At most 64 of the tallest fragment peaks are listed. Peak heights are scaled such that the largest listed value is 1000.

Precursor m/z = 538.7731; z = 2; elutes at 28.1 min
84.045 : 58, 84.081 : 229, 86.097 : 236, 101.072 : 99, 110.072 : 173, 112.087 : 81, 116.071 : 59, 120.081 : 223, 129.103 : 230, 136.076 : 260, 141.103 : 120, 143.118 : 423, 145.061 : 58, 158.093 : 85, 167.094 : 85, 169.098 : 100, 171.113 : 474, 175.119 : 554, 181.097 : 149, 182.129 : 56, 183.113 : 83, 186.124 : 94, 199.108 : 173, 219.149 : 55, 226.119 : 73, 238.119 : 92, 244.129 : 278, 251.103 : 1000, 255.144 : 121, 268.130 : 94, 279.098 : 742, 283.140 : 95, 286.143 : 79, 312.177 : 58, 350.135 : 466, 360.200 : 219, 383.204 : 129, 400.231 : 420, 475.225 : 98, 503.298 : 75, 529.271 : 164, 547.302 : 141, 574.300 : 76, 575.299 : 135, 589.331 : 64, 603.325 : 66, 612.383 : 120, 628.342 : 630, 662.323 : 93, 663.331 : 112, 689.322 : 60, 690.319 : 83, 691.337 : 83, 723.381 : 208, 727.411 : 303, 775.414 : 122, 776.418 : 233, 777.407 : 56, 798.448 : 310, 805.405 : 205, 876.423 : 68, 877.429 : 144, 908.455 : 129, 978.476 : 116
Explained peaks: [(175.119, "y1"), (400.231, "y3"), (529.271, "y4"), (628.342, "y5"), (727.411, "y6"), (798.448, "y7"), (279.098, "b2"), (350.135, "b3"), (158.093, "y1-NH3"), (383.204, "y3-NH3"), (251.103, "a2"), (143.118, "AV-CO internal"), (171.113, "AV internal"), (226.119, "PQ internal"), (84.045, "Imm-E-H2O"), (101.072, "Imm-Q"), (112.087, "Imm-R-NH3"), (136.076, "Imm-Y")]
ID: DYAVVEPQR
Reliability: near certain, 99%
PTMs: none
Precursor error: +1.7 ppm
Share of listed intensity explained: 53%
Backbone bonds with an ion: 6 of 8
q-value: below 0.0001
Protein match: Uncharacterized protein (OGH68_07040, A0ABY6I5I3)
Residues: 97-105
Precursor neutral mass: 1075.532 Da
Order not fixed by the main ion series: D1-Y2, P7-Q8

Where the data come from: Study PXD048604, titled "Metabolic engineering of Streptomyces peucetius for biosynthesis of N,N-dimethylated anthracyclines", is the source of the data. Sample species: Streptomyces peucetius subsp. caesius. Digestion was done with trypsin. Which instrument and fragmentation? Q Exactive HF and HCD.